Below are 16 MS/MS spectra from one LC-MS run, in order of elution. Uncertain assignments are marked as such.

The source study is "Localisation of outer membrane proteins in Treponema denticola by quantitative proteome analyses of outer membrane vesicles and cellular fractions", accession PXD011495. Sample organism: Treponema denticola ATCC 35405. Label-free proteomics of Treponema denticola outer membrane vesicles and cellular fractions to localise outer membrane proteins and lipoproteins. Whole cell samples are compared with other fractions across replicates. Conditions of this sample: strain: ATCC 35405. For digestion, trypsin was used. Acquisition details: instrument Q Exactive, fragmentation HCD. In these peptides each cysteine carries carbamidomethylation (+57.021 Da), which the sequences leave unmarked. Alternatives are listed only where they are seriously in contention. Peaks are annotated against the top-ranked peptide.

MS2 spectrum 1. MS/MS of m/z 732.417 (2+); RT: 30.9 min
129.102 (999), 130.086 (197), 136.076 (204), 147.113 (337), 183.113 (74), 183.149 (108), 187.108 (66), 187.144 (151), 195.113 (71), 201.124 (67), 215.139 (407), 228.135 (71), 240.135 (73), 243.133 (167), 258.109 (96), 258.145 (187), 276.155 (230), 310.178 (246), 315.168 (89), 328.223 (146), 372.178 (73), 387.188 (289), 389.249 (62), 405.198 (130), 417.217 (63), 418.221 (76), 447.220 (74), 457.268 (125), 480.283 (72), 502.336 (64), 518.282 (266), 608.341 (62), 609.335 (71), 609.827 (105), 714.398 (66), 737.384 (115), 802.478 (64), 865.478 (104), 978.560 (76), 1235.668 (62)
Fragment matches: 147.113 -> y1 | 310.178 -> y2 | 480.283 -> y4 | 608.341 -> y5 | 737.384 -> y6 | 865.478 -> y7 | 978.560 -> y8 | 1235.668 -> y10 | 129.102 -> y1-H2O | 130.086 -> y1-NH3 | 609.335 -> y10-H2O^2 | 609.827 -> y10-NH3^2 | 136.076 -> Imm-Y
Sequence: KVQELKEQGLYK picked at isotope +1 0.99
Explained intensity: 44%
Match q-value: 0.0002

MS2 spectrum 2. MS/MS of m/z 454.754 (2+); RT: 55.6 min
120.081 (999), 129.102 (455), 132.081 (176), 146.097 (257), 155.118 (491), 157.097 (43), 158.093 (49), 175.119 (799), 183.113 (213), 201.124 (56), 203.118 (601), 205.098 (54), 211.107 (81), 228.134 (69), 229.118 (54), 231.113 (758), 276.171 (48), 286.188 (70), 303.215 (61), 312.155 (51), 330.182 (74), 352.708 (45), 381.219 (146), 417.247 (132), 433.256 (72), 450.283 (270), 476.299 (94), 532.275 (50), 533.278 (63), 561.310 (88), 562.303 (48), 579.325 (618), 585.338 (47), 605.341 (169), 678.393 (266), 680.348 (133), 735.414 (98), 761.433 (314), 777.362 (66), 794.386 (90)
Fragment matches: 175.119 -> y1 | 303.215 -> y2 | 450.283 -> y3 | 579.325 -> y4 | 678.393 -> y5 | 735.414 -> y6 | 231.113 -> b2 | 330.182 -> b3 | 158.093 -> y1-NH3 | 286.188 -> y2-NH3 | 433.256 -> y3-NH3 | 561.310 -> y4-H2O | 562.303 -> y4-NH3 | 146.097 -> a1 | 203.118 -> a2 | 129.102 -> GV-CO internal | 157.097 -> GV internal | 201.124 -> VE-CO internal | 211.107 -> VE-H2O internal | 229.118 -> VE internal | 276.171 -> FK internal | 120.081 -> Imm-F
Sequence: [Delta:H(2)C(2)]-FGVEFKR 0.45; or none of these 0.55

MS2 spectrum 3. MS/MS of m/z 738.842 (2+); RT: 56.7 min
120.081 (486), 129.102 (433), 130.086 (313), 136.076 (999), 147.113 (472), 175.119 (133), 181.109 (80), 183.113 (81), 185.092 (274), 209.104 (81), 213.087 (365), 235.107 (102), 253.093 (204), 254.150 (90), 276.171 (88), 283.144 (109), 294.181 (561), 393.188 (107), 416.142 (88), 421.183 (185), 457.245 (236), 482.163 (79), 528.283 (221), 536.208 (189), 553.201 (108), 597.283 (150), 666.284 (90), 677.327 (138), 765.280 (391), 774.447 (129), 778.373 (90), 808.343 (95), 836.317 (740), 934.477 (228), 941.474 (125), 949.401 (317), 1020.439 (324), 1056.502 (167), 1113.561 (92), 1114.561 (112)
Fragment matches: 147.113 -> y1 | 294.181 -> y2 | 457.245 -> y3 | 528.283 -> y4 | 941.474 -> y9 | 1056.502 -> y10 | 597.283 -> y11^2 | 213.087 -> b2 | 421.183 -> b4 | 536.208 -> b5 | 765.280 -> b8 | 836.317 -> b9 | 949.401 -> b10 | 1020.439 -> b11 | 129.102 -> y1-H2O | 130.086 -> y1-NH3 | 276.171 -> y2-H2O | 185.092 -> a2 | 393.188 -> a4 | 181.109 -> AH-CO internal | 209.104 -> AH internal | 235.107 -> AY internal | 253.093 -> HD internal | 120.081 -> Imm-F | 136.076 -> Imm-Y
Sequence: [Delta:H(2)C(2)]-DAAHDGGDAIAYFK 0.80; or none of these 0.20

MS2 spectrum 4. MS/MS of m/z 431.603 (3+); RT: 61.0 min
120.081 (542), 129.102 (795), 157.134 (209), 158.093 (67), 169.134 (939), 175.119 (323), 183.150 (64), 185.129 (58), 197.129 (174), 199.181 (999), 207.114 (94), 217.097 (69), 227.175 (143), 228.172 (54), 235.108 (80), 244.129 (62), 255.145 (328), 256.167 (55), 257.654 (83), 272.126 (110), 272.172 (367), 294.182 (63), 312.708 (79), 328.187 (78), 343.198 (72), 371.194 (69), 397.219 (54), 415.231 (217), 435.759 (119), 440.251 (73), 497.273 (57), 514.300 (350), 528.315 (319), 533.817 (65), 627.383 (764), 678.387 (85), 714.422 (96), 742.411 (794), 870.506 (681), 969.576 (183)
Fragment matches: 175.119 -> y1 | 272.172 -> y2 | 415.231 -> y3 | 528.315 -> y4 | 627.383 -> y5 | 742.411 -> y6 | 870.506 -> y7 | 435.759 -> y7^2 | 969.576 -> y8 | 533.817 -> y9^2 | 227.175 -> b2 | 158.093 -> y1-NH3 | 255.145 -> y2-NH3 | 397.219 -> y3-H2O | 199.181 -> a2 | 169.134 -> PV-CO internal | 197.129 -> PV internal | 228.172 -> VK internal | 244.129 -> KD internal | 328.187 -> DVL internal | 343.198 -> VKD internal | 440.251 -> PVKD internal
Sequence: IIPVKDVLE[Methyl]PR 0.90
Explained intensity: 70%
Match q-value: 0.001

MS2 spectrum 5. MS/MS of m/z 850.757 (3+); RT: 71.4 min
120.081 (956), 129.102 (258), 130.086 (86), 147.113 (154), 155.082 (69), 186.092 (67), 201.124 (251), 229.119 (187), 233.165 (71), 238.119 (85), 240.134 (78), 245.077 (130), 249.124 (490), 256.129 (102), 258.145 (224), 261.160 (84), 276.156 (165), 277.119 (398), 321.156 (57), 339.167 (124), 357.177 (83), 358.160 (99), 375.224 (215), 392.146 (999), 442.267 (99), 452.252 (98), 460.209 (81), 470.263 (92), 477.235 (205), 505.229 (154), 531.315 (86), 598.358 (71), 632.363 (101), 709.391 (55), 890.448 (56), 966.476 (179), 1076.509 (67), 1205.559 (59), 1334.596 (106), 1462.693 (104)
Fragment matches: 147.113 -> y1 | 276.156 -> y2 | 375.224 -> y3 | 531.315 -> y5 | 632.363 -> y6 | 890.448 -> y8 | 1076.509 -> y10 | 1205.559 -> y11 | 1334.596 -> y12 | 1462.693 -> y13 | 966.476 -> y18^2 | 277.119 -> b2 | 392.146 -> b3 | 505.229 -> b4 | 129.102 -> y1-H2O | 130.086 -> y1-NH3 | 258.145 -> y2-H2O | 249.124 -> a2 | 477.235 -> a4 | 155.082 -> PG internal | 201.124 -> DI-CO internal | 229.119 -> DI internal | 238.119 -> PGT-H2O internal | 245.077 -> ED internal | 256.129 -> PGT internal | 357.177 -> PGTT internal | 358.160 -> EDI internal | 470.263 -> PGTTL internal | 598.358 -> PGTTLK internal | 120.081 -> Imm-F
Sequence: FEDILPGTTLKEEADEETGVVEK picked at isotope +1 0.99
Explained intensity: 88%
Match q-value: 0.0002

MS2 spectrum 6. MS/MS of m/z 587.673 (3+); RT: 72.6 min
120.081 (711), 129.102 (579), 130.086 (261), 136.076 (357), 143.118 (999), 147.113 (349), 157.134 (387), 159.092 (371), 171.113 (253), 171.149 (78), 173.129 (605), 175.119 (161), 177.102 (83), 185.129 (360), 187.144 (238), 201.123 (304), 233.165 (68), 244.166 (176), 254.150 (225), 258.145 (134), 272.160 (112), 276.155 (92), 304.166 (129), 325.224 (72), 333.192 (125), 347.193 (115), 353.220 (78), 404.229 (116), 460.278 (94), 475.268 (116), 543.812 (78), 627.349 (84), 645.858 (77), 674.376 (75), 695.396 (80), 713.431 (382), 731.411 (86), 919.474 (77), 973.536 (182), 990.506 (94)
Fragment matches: 147.113 -> y1 | 276.155 -> y2 | 347.193 -> y3 | 460.278 -> y4 | 973.536 -> y9 | 645.858 -> y12^2 | 695.396 -> y13^2 | 171.113 -> b2 | 272.160 -> b3 | 543.812 -> b11^2 | 129.102 -> y1-H2O | 130.086 -> y1-NH3 | 258.145 -> y2-H2O | 254.150 -> b3-H2O | 353.220 -> b4-H2O | 143.118 -> a2 | 244.166 -> a3 | 157.134 -> LA-CO internal | 173.129 -> TV-CO internal | 185.129 -> LA internal | 201.123 -> TV internal | 304.166 -> VGF internal | 120.081 -> Imm-F
Sequence: GITVVGFIGNKDVLAEK picked at isotope +1 0.99
Explained intensity: 71%
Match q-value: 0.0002

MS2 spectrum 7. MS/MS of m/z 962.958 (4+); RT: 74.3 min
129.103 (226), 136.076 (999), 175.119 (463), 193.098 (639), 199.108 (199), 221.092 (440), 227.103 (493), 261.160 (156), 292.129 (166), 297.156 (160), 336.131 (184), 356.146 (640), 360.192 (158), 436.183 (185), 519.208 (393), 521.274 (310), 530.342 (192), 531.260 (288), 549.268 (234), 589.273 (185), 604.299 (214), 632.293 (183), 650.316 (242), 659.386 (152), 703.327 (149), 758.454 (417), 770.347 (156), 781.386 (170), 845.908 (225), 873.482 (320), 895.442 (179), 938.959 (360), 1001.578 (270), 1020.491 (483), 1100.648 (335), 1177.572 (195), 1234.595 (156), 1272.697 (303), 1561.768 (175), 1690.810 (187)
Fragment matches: 175.119 -> y1 | 530.342 -> y4 | 659.386 -> y5 | 758.454 -> y6 | 873.482 -> y7 | 1001.578 -> y8 | 1100.648 -> y9 | 1272.697 -> y11 | 1561.768 -> y13 | 781.386 -> y13^2 | 1690.810 -> y14 | 845.908 -> y14^2 | 895.442 -> y15^2 | 938.959 -> y16^2 | 1020.491 -> y17^2 | 1177.572 -> y21^2 | 1234.595 -> y22^2 | 221.092 -> b2 | 292.129 -> b3 | 436.183 -> b5 | 549.268 -> b6 | 531.260 -> b6-H2O | 193.098 -> a2 | 521.274 -> a6 | 199.108 -> PE-CO internal | 227.103 -> PE internal | 356.146 -> PEE internal | 519.208 -> PEEY internal | 632.293 -> PEEYL internal | 703.327 -> PEEYLA internal | 136.076 -> Imm-Y
Sequence: GYASGIPEEYLAENGGSIYSVECEGDVKDVENLKR picked at isotope +1 0.98
Explained intensity: 85%
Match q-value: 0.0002

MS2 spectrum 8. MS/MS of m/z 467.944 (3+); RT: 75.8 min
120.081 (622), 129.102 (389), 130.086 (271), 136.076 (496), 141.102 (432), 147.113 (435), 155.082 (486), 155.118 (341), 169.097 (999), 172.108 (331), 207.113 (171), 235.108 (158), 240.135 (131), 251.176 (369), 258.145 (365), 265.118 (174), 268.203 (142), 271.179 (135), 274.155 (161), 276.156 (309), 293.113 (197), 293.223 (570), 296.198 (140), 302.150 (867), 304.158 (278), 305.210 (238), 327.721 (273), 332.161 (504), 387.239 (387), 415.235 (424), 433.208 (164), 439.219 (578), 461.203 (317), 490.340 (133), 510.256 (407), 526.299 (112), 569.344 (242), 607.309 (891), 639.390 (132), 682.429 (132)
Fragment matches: 147.113 -> y1 | 276.156 -> y2 | 439.219 -> y3 | 510.256 -> y4 | 607.309 -> y5 | 304.158 -> y5^2 | 268.203 -> b2 | 569.344 -> b5 | 682.429 -> b6 | 129.102 -> y1-H2O | 130.086 -> y1-NH3 | 258.145 -> y2-H2O | 251.176 -> b2-NH3 | 302.150 -> PGF internal | 332.161 -> PAY internal | 415.235 -> PGFL internal | 461.203 -> PAYE internal | 120.081 -> Imm-F | 136.076 -> Imm-Y
Sequence: [Delta:H(2)C(2)]-IKPGFLIPAYEK 0.80; or none of these 0.20

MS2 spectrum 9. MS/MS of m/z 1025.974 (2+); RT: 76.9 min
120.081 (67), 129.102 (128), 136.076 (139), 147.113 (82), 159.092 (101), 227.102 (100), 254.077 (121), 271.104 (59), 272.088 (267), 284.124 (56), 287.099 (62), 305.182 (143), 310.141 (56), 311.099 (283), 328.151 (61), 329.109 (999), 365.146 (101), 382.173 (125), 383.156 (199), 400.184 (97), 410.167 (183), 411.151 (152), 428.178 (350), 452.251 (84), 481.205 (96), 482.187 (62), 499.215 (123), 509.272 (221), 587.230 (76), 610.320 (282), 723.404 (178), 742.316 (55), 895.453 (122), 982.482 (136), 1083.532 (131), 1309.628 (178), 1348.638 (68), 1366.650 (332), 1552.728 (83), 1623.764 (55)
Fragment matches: 147.113 -> y1 | 305.182 -> y3 | 452.251 -> y4 | 509.272 -> y5 | 610.320 -> y6 | 723.404 -> y7 | 895.453 -> y9 | 982.482 -> y10 | 1083.532 -> y11 | 1309.628 -> y13 | 1366.650 -> y14 | 1552.728 -> y15 | 1623.764 -> y16 | 272.088 -> b2 | 329.109 -> b3 | 428.178 -> b4 | 499.215 -> b5 | 742.316 -> b7 | 129.102 -> y1-H2O | 1348.638 -> y14-H2O | 254.077 -> b2-H2O | 311.099 -> b3-H2O | 410.167 -> b4-H2O | 411.151 -> b4-NH3 | 481.205 -> b5-H2O | 482.187 -> b5-NH3 | 400.184 -> a4 | 227.102 -> PE internal | 284.124 -> GPE internal | 310.141 -> PET-H2O internal | 328.151 -> PET internal | 587.230 -> PETSGD internal | 120.081 -> Imm-F | 159.092 -> Imm-W
Sequence: [Acetyl]-DNGVAWGPETSGDITGFGTK 0.55; or none of these 0.45

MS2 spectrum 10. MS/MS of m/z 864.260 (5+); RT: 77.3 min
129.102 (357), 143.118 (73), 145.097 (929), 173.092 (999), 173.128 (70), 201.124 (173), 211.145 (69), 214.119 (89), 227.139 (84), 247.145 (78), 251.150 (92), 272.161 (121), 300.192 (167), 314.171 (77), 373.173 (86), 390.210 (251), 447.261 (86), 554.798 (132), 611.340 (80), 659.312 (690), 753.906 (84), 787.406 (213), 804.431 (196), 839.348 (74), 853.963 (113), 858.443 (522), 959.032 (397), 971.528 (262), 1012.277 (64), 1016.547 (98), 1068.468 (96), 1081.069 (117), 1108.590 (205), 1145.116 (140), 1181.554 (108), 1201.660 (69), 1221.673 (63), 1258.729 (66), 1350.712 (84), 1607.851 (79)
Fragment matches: 390.210 -> y3 | 659.312 -> y6 | 787.406 -> y7 | 858.443 -> y8 | 971.528 -> y9 | 1108.590 -> y10 | 554.798 -> y10^2 | 1221.673 -> y11 | 611.340 -> y11^2 | 1350.712 -> y12 | 753.906 -> y14^2 | 1607.851 -> y15 | 804.431 -> y15^2 | 853.963 -> y16^2 | 959.032 -> y18^2 | 1016.547 -> y19^2 | 1081.069 -> y20^2 | 1145.116 -> y21^2 | 1201.660 -> y22^2 | 173.092 -> b2 | 272.161 -> b3 | 145.097 -> a2 | 173.128 -> VT-CO internal | 201.124 -> VT internal | 211.145 -> PL internal | 214.119 -> VN internal | 251.150 -> LH internal | 314.171 -> AEL internal | 373.173 -> KED internal
Sequence: TAVNGTCLEVNKAELEALIKEDPLVTGVELHIAKPGDNTR picked at isotope +2 0.65; or TAVN[Deamidated]GTCLEVNKAELEALIKEDPLVTGVELHIAKPGDNTR picked at isotope +1 0.20; or none of these 0.15
A deamidated peptide is hard to tell from a heavier isotope of the unmodified one.

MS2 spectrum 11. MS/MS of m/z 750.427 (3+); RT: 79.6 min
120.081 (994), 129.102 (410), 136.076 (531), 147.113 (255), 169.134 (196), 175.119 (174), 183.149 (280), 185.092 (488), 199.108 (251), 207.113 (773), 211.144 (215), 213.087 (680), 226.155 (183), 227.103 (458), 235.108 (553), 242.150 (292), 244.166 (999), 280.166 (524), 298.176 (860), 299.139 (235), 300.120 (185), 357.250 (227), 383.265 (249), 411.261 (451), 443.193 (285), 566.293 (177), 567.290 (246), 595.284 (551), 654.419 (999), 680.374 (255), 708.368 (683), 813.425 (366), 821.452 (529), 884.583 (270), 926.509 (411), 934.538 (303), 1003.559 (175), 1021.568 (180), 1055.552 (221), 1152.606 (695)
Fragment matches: 147.113 -> y1 | 244.166 -> y2 | 357.250 -> y3 | 654.419 -> y6 | 595.284 -> b6 | 708.368 -> b7 | 821.452 -> b8 | 934.538 -> b9 | 1021.568 -> b10 | 129.102 -> y1-H2O | 226.155 -> y2-H2O | 1003.559 -> b10-H2O | 567.290 -> a6 | 680.374 -> a7 | 280.166 -> LSP-H2O internal | 298.176 -> LSP internal | 300.120 -> SPD internal | 411.261 -> LLSP internal | 120.081 -> Imm-F
Sequence: AALDSHILLSPDFTIPSILPK picked at isotope +1 0.90
Explained intensity: 54%
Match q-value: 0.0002

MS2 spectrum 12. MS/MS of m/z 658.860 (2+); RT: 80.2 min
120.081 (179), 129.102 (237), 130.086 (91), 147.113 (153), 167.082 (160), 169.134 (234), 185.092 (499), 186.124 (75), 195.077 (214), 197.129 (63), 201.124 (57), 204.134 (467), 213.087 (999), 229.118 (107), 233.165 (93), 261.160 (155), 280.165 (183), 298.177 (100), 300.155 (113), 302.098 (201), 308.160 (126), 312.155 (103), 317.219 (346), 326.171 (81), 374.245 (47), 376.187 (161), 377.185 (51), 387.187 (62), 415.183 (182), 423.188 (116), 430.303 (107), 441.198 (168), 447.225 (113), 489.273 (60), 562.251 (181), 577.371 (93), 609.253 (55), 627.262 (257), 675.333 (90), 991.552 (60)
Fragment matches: 147.113 -> y1 | 204.134 -> y2 | 317.219 -> y3 | 430.303 -> y4 | 577.371 -> y5 | 991.552 -> y9 | 213.087 -> b2 | 326.171 -> b3 | 441.198 -> b4 | 627.262 -> b6 | 129.102 -> y1-H2O | 130.086 -> y1-NH3 | 186.124 -> y2-H2O | 195.077 -> b2-H2O | 308.160 -> b3-H2O | 423.188 -> b4-H2O | 609.253 -> b6-H2O | 185.092 -> a2 | 298.177 -> a3 | 201.124 -> LD-CO internal | 229.118 -> LD internal | 233.165 -> IF-CO internal | 261.160 -> IF internal | 300.155 -> LDA internal | 302.098 -> DAD internal | 374.245 -> IFI internal | 376.187 -> DIF internal | 415.183 -> LDAD internal | 447.225 -> ADIF internal | 489.273 -> DIFI internal | 120.081 -> Imm-F
Sequence: [Delta:H(2)C(2)]-EGLDADIFIIGK 0.80; or none of these 0.20

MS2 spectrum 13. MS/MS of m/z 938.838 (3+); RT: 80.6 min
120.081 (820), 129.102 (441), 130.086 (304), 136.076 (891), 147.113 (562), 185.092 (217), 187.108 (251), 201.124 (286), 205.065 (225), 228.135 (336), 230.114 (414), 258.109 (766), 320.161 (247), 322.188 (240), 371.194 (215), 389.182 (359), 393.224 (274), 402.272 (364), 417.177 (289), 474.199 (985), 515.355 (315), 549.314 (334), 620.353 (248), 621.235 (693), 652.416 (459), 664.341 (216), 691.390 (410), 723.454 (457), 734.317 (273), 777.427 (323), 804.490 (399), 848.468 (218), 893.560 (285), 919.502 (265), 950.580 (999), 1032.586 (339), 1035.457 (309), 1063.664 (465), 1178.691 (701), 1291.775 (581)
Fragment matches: 147.113 -> y1 | 402.272 -> y4 | 515.355 -> y5 | 652.416 -> y6 | 723.454 -> y7 | 893.560 -> y9 | 950.580 -> y10 | 1063.664 -> y11 | 1178.691 -> y12 | 1291.775 -> y13 | 230.114 -> b2 | 129.102 -> y1-H2O | 130.086 -> y1-NH3 | 417.177 -> b4-NH3 | 474.199 -> b5-NH3 | 621.235 -> b6-NH3 | 734.317 -> b7-NH3 | 1035.457 -> b11-H2O | 187.108 -> SV internal | 205.065 -> GM[Oxidation] internal | 228.135 -> VQ internal | 258.109 -> QE internal | 322.188 -> IAH internal | 371.194 -> QEI internal | 393.224 -> AHLA internal | 120.081 -> Imm-F
Sequence: QTGFGM[Oxidation]LASGSVQEIIDLGGIAHLAAIK picked at isotope +1 0.90
Explained intensity: 72%
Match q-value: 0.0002

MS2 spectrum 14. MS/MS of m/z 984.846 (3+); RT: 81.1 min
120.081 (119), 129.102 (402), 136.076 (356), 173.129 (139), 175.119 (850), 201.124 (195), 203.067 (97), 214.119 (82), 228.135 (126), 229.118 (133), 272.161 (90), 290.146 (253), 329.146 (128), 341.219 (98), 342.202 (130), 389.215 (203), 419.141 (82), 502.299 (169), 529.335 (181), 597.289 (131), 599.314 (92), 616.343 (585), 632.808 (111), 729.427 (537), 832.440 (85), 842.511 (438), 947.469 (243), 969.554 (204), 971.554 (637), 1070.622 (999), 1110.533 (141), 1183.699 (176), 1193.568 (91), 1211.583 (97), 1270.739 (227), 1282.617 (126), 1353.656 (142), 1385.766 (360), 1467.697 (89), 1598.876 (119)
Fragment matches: 175.119 -> y1 | 290.146 -> y2 | 389.215 -> y3 | 502.299 -> y4 | 616.343 -> y5 | 729.427 -> y6 | 842.511 -> y7 | 971.554 -> y8 | 1070.622 -> y9 | 1183.699 -> y10 | 1270.739 -> y11 | 1385.766 -> y12 | 1598.876 -> y15 | 529.335 -> b5 | 832.440 -> b8 | 947.469 -> b9 | 1110.533 -> b10 | 1211.583 -> b11 | 1282.617 -> b12 | 1353.656 -> b13 | 1467.697 -> b15 | 599.314 -> y5-NH3 | 1193.568 -> b11-H2O | 597.289 -> b11-H2O^2 | 632.808 -> b12-H2O^2 | 173.129 -> LS-CO internal | 201.124 -> LS internal | 203.067 -> DS internal | 214.119 -> GGV internal | 228.135 -> LN internal | 229.118 -> VE internal | 329.146 -> GGVD internal | 341.219 -> ILN internal | 342.202 -> IVE internal | 419.141 -> SSED internal | 136.076 -> Imm-Y
Sequence: KLSTVSSEDYTAAGGVDSIVEILNLVDR picked at isotope +1 0.99
Explained intensity: 91%
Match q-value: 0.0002

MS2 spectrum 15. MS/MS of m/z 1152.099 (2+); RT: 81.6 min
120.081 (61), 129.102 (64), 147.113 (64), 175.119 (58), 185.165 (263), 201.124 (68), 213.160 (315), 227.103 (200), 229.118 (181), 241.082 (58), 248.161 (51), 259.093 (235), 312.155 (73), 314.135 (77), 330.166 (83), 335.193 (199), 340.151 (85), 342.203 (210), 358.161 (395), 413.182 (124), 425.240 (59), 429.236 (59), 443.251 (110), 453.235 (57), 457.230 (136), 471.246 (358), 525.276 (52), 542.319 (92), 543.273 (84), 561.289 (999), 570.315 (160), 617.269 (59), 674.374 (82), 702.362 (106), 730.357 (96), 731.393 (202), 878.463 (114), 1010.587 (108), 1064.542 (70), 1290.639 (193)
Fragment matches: 147.113 -> y1 | 248.161 -> y2 | 335.193 -> y3 | 561.289 -> y5 | 674.374 -> y6 | 731.393 -> y7 | 878.463 -> y8 | 1064.542 -> y9 | 1290.639 -> y11 | 702.362 -> y12^2 | 213.160 -> b2 | 342.203 -> b3 | 471.246 -> b4 | 570.315 -> b5 | 129.102 -> y1-H2O | 543.273 -> y5-H2O | 453.235 -> b4-H2O | 185.165 -> a2 | 443.251 -> a4 | 542.319 -> a5 | 201.124 -> VE-CO internal | 227.103 -> PE internal | 229.118 -> VE internal | 241.082 -> EE-H2O internal | 259.093 -> EE internal | 312.155 -> LTD-H2O internal | 314.135 -> PES internal | 330.166 -> LTD internal | 340.151 -> VEE-H2O internal | 358.161 -> VEE internal | 413.182 -> PEW internal | 429.236 -> VLTD internal | 457.230 -> VEEV internal | 617.269 -> PEWFG internal | 730.357 -> PEWFGL internal | 120.081 -> Imm-F
Sequence: IVEEVLTDLPEWFGLPESTK picked at isotope +1 0.99
Explained intensity: 95%
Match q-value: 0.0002

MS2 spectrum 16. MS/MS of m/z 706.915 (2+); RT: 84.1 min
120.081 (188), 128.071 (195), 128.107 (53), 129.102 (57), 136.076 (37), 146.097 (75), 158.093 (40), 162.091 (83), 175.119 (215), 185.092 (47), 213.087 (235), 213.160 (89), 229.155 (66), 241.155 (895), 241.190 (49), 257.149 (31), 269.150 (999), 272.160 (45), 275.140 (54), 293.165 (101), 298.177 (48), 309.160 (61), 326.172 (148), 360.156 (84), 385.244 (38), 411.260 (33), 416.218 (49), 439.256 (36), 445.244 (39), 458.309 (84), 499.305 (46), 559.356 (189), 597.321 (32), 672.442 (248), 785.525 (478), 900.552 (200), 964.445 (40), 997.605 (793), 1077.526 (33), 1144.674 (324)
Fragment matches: 175.119 -> y1 | 458.309 -> y4 | 559.356 -> y5 | 672.442 -> y6 | 785.525 -> y7 | 900.552 -> y8 | 997.605 -> y9 | 499.305 -> y9^2 | 1144.674 -> y10 | 269.150 -> b2 | 416.218 -> b3 | 158.093 -> y1-NH3 | 241.155 -> a2 | 185.092 -> PD-CO internal | 213.087 -> PD internal | 272.160 -> LTG internal | 326.172 -> PDI internal | 360.156 -> FPD internal | 385.244 -> ILTG internal | 439.256 -> PDIL internal | 597.321 -> PDILTG internal | 120.081 -> Imm-F
Sequence: [Delta:H(2)C(2)]-IEFPDILTGLLR 0.80; or none of these 0.20